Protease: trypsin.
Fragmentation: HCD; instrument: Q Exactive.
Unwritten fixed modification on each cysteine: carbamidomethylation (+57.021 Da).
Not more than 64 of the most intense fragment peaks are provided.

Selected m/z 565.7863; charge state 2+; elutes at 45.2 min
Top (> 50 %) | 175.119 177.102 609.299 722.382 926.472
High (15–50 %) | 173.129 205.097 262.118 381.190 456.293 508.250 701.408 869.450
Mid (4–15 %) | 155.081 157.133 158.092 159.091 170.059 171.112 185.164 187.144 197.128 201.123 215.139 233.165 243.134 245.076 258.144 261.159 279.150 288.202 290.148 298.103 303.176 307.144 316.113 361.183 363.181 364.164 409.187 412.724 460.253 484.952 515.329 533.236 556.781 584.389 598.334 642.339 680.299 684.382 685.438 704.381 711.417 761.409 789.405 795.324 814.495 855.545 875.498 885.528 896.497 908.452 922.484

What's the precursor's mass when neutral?
1129.558 Da, which is the difference m/z − 1.00728 multiplied by 2.

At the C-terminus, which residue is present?
That is arginine (R).

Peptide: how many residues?
The peptide has 10 residues.

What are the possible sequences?
GFGFLTFADR (almost certain, 99%)

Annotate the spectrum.
- y1-NH3, 158.09
- y1, 175.12
- a2, 177.10
- internal LT-CO, 187.14
- internal LT-H2O, 197.13
- b2, 205.10
- internal LT, 215.14
- internal FL-CO, 233.17
- internal FL, 261.16
- b3, 262.12
- y2, 290.15
- y3, 361.18
- a4, 381.19
- b4, 409.19
- y4, 508.25
- p-H2O^2+, 556.78
- y5, 609.30
- y6, 722.38
- y7, 869.45
- y8, 926.47

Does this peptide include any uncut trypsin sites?
Missed sites: 0.